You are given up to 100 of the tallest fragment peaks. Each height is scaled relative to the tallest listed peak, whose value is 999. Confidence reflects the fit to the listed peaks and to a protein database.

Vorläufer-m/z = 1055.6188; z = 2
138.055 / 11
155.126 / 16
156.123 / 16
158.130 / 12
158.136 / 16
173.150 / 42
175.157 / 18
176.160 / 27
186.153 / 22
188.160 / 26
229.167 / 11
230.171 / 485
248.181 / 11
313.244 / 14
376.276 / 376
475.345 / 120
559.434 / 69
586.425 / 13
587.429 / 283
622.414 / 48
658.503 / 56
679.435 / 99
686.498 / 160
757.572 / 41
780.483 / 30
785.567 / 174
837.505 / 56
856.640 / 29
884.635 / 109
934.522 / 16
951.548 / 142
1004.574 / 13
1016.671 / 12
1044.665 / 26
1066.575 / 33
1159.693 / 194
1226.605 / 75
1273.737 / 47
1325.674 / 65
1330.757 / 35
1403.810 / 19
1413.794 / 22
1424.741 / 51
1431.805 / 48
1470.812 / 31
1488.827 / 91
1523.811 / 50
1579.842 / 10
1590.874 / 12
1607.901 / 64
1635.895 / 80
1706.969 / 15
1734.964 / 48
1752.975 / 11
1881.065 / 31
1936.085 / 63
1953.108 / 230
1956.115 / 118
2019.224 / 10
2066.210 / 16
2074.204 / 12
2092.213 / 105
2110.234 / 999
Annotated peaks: y1+ (376.28), y2+ (475.35), y3+ (622.41), y4+ (679.44), y5+ (780.48), y6+ (837.51), y7+ (951.55), y8+ (1066.58), y9+ (1226.61), y10+ (1325.67), y11+ (1424.74), y12+ (1523.81), b1+ (587.43), b2+ (686.50), b3+ (785.57), b4+ (884.64), b5+ (1044.67), b6+ (1159.69), b7+ (1273.74), b8+ (1330.76), b9+ (1431.81), b10+ (1488.83), b11+ (1635.90), b12+ (1734.96), y7-NH3+ (934.52), b9-H2O+ (1413.79), b10-H2O+ (1470.81), a1+ (559.43), a2+ (658.50), a3+ (757.57), a4+ (856.64), a5+ (1016.67), a9+ (1403.81), a11+ (1607.90), a12+ (1706.97), p+ (2110.23), cleaved tag (230.17)
Top candidate: (+229.16)-K(+229.16)VVVC(+57.02)DNGTGFVK(+229.16)
Confidence: very strong
Modifications: a TMT 6/10/11-plex tag on the N-terminus, a TMT 6/10/11-plex tag on K1, carbamidomethylation on C5 and a TMT 6/10/11-plex tag on K13
Theoretical neutral mass: 2109.2225 Da
Mass error: +0.3 ppm
Matched intensity: 83%
Cleavages seen: 12 of 12
Protein match: Actin-related protein 2 (ACTR2, P61160)
Location: 7-19

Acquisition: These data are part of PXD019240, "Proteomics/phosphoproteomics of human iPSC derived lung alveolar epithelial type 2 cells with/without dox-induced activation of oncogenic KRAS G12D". This one is from Homo sapiens. Sample details: strain: iPSC line with NKX2-1 GFP and SFTPC tdTomato reporters; material: iPSC-derived alveolar epithelial type 2 cells; genotype: doxycycline-inducible KRAS G12D in AAVS1; extract: whole proteome; tmt mix: doxycycline vs vehicle. Protease: trypsin. The experiment used Q Exactive HF-X as its mass spectrometer. Fragment m/z values are singly charged equivalents where a charge could be assigned, and as recorded otherwise.